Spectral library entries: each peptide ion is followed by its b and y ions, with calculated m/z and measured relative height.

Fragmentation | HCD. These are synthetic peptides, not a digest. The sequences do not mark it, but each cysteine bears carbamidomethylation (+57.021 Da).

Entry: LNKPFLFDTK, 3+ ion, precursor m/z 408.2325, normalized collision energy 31
147.113[28] <y1>
182.097[1] <y3^2>
228.134[10] <b2>
248.160[100] <y2>
255.632[5] <y4^2>
300.679[1] <b5^2>
356.229[3] <b3>
357.221[1] <b6^2>
363.187[22] <y3>
385.708[1] <y6^2>
434.234[13] <y7^2>
453.282[2] <b4>
488.269[3] <b8^2>
498.282[7] <y8^2>
510.256[48] <y4>
555.303[17] <y9^2>
600.350[13] <b5>
623.340[19] <y5>
713.434[4] <b6>
770.408[11] <y6>
860.503[1] <b7>
867.461[86] <y7>

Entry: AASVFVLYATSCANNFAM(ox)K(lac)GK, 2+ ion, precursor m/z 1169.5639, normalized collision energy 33
147.113[35] <y1>
204.134[32] <y2>
230.114[48] <b3>
329.182[43] <b4>
404.250[100] <y3>
476.250[50] <b5>
551.286[55] <y4>
575.319[38] <b6>
622.323[93] <y5>
769.391[32] <y6>
997.477[37] <y8>
1068.514[28] <y9>

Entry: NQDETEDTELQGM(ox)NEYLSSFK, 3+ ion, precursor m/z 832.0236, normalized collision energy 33
147.113[61] <y1>
243.109[56] <b2>
294.181[36] <y2>
358.136[26] <b3>
381.213[60] <y3>
468.245[100] <y4>
487.178[33] <b4>
581.329[55] <y5>
744.393[55] <y6>
831.888[60] <y14^2>
987.478[85] <y8>
1062.386[41] <b9>
1134.514[37] <y9>
1191.535[98] <y10>

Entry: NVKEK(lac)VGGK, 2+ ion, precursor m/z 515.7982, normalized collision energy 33
147.113[15] <y1>
204.134[1] <y2>
214.119[29] <b2>
342.214[1] <b3>
360.224[2] <y4>
409.243[29] <y7^2>
414.235[3] <b7^2>
458.777[6] <y8^2>
471.256[6] <b4>
671.372[6] <b5>
689.383[1] <y6>
770.441[2] <b6>
817.478[100] <y7>
827.462[3] <b7>
884.484[1] <b8>
916.546[18] <y8>

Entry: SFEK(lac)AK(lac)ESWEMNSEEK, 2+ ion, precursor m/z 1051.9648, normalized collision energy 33
147.113[38] <y1>
235.108[76] <b2>
276.155[42] <y2>
364.150[37] <b3>
405.198[23] <y3>
492.230[51] <y4>
564.266[57] <b4>
606.273[77] <y5>
635.304[50] <b5>
737.313[79] <y6>
835.420[21] <b6>
866.356[89] <y7>
1139.467[100] <y9>
1268.510[80] <y10>
1468.626[49] <y11>
1539.663[34] <y12>

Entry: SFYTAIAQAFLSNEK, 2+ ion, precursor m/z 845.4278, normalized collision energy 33
147.113[7] <y1>
235.108[42] <b2>
276.155[7] <y2>
390.198[20] <y3>
398.171[16] <b3>
477.230[57] <y4>
499.219[12] <b4>
570.256[13] <b5>
590.314[34] <y5>
683.340[5] <b6>
737.383[37] <y6>
754.377[2] <b7>
808.420[34] <y7>
882.436[3] <b8>
936.479[32] <y8>
953.473[2] <b9>
1007.516[100] <y9>
1120.600[50] <y10>
1191.637[31] <y11>
1292.684[26] <y12>
1455.748[8] <y13>

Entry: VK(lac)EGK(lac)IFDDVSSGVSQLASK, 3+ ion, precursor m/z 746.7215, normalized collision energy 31
147.113[45] <y1>
153.095[11] <y3^2>
234.145[37] <y2>
300.192[17] <b2>
305.182[28] <y3>
343.690[1] <b5^2>
400.232[26] <b6^2>
418.266[11] <y4>
473.766[8] <b7^2>
486.256[28] <b4>
531.279[4] <b8^2>
589.307[32] <y12^2>
633.357[41] <y6>
686.372[21] <b5>
732.425[14] <y7>
753.870[10] <b13^2>
789.446[58] <y8>
799.456[46] <b6>
876.479[40] <y9>
905.465[7] <y17^2>
946.524[18] <b7>
963.511[100] <y10>
1176.578[20] <b9>
1177.606[31] <y12>
1292.633[10] <y13>
1439.701[5] <y14>

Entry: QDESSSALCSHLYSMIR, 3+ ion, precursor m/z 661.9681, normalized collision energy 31
175.119[62] <y1>
210.125[3] <y3^2>
244.093[17] <b2>
288.203[16] <y2>
373.135[9] <b3>
419.243[3] <y3>
460.245[36] <y7^2>
503.761[8] <y8^2>
506.276[12] <y4>
583.776[59] <y9^2>
640.318[42] <y10^2>
658.283[7] <b12^2>
669.339[100] <y5>
675.836[56] <y11^2>
719.352[36] <y12^2>
762.869[39] <y13^2>
782.423[66] <y6>
806.385[29] <y14^2>
919.482[7] <y7>
928.419[3] <y16^2>
1006.514[41] <y8>
1166.545[45] <y9>
1279.629[22] <y10>
1350.666[1] <y11>

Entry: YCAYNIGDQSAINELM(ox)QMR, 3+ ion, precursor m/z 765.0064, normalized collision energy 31
175.119[100] <y1>
306.159[18] <y2>
434.218[20] <y3>
525.757[6] <y8^2>
558.202[3] <b4>
561.276[4] <y9^2>
581.253[21] <y4>
694.337[50] <y5>
811.387[11] <y14^2>
842.350[18] <b7>
937.423[75] <y7>
985.459[15] <y17^2>
1050.507[13] <y8>
1121.544[16] <y9>
1208.576[21] <y10>
1621.767[1] <y14>

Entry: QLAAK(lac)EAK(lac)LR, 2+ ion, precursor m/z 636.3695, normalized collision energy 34
175.119[39] <y1>
242.150[15] <b2>
288.203[13] <y2>
313.187[13] <b3>
384.224[4] <b4>
444.761[7] <y6^2>
480.280[3] <y7^2>
488.319[12] <y3>
559.356[31] <y4>
584.340[3] <b5>
688.399[63] <y5>
888.515[43] <y6>
959.552[48] <y7>
1030.589[100] <y8>
1143.673[5] <y9>

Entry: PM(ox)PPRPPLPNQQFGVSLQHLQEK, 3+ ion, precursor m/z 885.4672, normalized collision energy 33
147.113[4] <y1>
245.095[100] <b2>
276.155[6] <y2>
404.214[9] <y3>
491.769[3] <y8^2>
517.298[13] <y4>
569.814[3] <y10^2>
595.302[4] <b5>
621.327[6] <b11^2>
643.349[3] <y11^2>
654.357[21] <y5>
685.356[6] <b12^2>
707.378[2] <y12^2>
758.890[2] <b13^2>
782.416[9] <y6>
836.935[2] <b15^2>
876.955[5] <y15^2>
895.500[8] <y7>
902.492[13] <b8>
933.497[4] <y16^2>
982.532[22] <y8>
1081.600[5] <y9>
1108.600[5] <y19^2>
1113.587[4] <b10>
1138.621[24] <y10>
1157.127[6] <y20^2>
1205.653[82] <y21^2>
1241.646[4] <b11>
1285.690[22] <y11>
1413.749[5] <y12>